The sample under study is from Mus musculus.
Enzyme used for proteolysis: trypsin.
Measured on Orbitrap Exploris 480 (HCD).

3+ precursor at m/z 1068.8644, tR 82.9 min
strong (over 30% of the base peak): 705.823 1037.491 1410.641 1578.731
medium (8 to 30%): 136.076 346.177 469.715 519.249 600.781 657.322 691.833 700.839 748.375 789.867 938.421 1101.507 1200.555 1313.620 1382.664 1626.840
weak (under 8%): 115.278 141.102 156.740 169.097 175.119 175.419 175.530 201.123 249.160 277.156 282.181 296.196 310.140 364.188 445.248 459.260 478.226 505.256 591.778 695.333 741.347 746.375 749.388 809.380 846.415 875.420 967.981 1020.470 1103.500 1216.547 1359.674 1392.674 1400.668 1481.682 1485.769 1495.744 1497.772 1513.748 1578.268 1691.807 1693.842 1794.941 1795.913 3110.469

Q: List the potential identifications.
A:
* HLDTEVNEVYISLLPAPPDPEEEEEIAR, probability 99%

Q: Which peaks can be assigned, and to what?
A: y1 at 175.119 | y6 at 746.375 | y7 at 875.420 | y9 at 1101.507 | y10 at 1216.547 | y12 at 1410.641 | y12++ at 705.823 | y13 at 1481.682 | y13++ at 741.347 | y14 at 1578.731 | y14++ at 789.867 | y15 at 1691.807 | y15++ at 846.415 | b6 at 695.333 | b7 at 809.380 | b8 at 938.421 | b8++ at 469.715 | b9 at 1037.491 | b9++ at 519.249 | b10 at 1200.555 | b10++ at 600.781 | b11++ at 657.322 | b12 at 1400.668 | b12++ at 700.839 | b13 at 1513.748 | b14 at 1626.840 | b16 at 1794.941 | b9-NH3 at 1020.470 | b10-H2O++ at 591.778 | b12-H2O at 1382.664 | b12-H2O++ at 691.833 | b13-H2O at 1495.744 | b13-H2O++ at 748.375 | a13 at 1485.769 | int(PA-CO) at 141.102 | int(PA) at 169.097 | int(IS) at 201.123 | int(YI-CO) at 249.160 | int(YI) at 277.156 | int(LPA) at 282.181 | int(PPD) at 310.140 | int(YIS-H2O) at 346.177 | int(YIS) at 364.188 | Imm-Y at 136.076

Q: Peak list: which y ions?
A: y1, y6, y7, y9, y10, y12, y13, y14 and y15.